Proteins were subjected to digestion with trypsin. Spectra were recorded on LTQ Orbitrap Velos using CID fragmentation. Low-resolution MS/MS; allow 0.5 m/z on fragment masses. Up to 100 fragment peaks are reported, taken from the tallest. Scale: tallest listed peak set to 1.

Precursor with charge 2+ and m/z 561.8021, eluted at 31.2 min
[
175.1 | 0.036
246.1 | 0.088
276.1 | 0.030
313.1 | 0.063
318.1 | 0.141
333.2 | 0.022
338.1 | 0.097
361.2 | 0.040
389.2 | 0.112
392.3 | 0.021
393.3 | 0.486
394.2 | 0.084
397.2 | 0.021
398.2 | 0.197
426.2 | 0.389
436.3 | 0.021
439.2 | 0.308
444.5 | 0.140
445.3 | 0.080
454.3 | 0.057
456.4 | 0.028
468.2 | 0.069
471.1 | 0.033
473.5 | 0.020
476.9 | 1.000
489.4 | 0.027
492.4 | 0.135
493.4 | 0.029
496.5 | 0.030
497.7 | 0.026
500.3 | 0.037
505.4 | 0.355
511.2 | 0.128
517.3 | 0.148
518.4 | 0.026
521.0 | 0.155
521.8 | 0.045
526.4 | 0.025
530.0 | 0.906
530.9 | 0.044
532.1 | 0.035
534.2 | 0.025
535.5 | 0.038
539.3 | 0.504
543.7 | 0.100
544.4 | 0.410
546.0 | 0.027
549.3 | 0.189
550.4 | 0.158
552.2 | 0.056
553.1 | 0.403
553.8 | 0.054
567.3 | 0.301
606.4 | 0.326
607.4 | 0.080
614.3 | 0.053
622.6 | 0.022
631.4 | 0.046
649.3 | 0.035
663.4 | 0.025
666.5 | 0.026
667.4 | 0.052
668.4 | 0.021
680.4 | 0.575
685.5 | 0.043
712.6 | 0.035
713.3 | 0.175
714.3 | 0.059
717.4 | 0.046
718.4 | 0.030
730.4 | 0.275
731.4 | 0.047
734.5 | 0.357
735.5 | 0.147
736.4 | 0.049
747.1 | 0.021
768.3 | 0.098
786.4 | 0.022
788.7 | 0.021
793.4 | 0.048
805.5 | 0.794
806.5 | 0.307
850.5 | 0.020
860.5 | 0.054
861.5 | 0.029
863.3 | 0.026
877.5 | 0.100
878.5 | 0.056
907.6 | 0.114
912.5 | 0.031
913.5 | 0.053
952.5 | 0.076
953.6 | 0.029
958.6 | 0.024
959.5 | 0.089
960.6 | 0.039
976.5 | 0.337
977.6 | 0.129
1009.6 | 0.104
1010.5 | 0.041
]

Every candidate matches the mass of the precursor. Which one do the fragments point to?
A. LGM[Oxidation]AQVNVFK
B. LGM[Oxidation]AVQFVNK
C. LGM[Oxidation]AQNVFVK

(C)

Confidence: 99%
What each peak is:
ion	m/z
y(2)	246.1
b(3)	318.1
a(4)	361.2
b(4)	389.2
y(3)	393.3
y(3) 13C	394.2
y(8)^2+	476.9
y(4)	492.4
y(4) 13C	493.4
b(5)-NH3	500.3
y(9)^2+	505.4
b(5)	517.3
b(5) 13C	518.4
prec-H2O^2+	553.1
y(5)	606.4
y(5) 13C	607.4
b(6)-NH3	614.3
b(6)	631.4
b(7)-NH3	713.3
b(7)-NH3 13C	714.3
y(6)-NH3	717.4
b(7)	730.4
b(7) 13C	731.4
y(6)	734.5
y(6) 13C	735.5
y(7)	805.5
y(7) 13C	806.5
b(8)-NH3	860.5
b(8)-NH3 13C	861.5
b(8)	877.5
b(8) 13C	878.5
y(8)	952.5
y(8) 13C	953.6
b(9)-H2O	958.6
b(9)-NH3	959.5
b(9)-NH3 13C	960.6
b(9)	976.5
b(9) 13C	977.6
y(9)	1009.6
y(9) 13C	1010.5